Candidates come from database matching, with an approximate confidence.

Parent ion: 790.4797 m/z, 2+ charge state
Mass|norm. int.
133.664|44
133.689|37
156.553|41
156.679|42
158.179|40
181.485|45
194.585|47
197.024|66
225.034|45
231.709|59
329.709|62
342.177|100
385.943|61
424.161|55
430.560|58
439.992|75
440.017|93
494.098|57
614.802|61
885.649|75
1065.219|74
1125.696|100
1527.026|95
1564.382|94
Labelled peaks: 1125.696 y10, 342.177 b3 +VNQ
Proposed peptide: VNQLIEIRPGIVTK (tentative, 60%)

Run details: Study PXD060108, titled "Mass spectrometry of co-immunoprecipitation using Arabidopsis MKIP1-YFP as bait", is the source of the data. The sample analysed here came from Arabidopsis thaliana. The enzyme used for digestion was trypsin. Recorded on Q Exactive. Charge deconvolution was applied to those fragments whose charge was readable.